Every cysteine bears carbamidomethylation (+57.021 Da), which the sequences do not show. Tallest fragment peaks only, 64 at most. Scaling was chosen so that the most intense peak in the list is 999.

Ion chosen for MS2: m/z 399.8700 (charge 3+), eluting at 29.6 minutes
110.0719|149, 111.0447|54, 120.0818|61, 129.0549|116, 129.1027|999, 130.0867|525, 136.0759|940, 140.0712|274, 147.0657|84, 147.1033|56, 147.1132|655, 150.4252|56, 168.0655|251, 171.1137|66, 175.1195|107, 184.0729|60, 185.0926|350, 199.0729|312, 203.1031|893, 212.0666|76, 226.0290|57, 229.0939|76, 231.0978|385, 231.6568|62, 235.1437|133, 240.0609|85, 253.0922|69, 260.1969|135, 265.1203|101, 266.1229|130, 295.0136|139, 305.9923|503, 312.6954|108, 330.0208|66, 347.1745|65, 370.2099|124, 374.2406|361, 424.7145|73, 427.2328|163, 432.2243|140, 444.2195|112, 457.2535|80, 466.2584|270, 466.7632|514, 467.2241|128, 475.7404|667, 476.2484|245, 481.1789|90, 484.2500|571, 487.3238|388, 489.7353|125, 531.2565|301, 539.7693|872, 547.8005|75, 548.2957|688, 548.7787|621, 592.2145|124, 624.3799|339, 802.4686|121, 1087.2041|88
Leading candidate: TENNDHINLK
Est. probability: 0.80
Lower-ranked matches: TENNN(deam)HINLK 0.05
Observed mass: 1196.588 Da
Assigned peaks, assuming the first:
* 110.0719 = imm. H
* 129.1027 = y1-H2O
* 130.0867 = y1-NH3
* 147.1132 = y1
* 203.1031 = a2
* 229.0939 = internal-NN
* 231.0978 = b2
* 253.0922 = internal-DH
* 260.1969 = y2
* 312.6954 = y5²⁺
* 370.2099 = y6²⁺
* 374.2406 = y3
* 427.2328 = y7²⁺
* 475.7404 = y8-NH3²⁺
* 481.1789 = internal-NNDH
* 484.2500 = y8²⁺
* 487.3238 = y4
* 539.7693 = y9-H2O²⁺
* 548.7787 = y9²⁺
* 624.3799 = y5

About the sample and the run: Biological source: Homo sapiens. Proteolytic enzyme: trypsin. The data were collected using HCD fragmentation.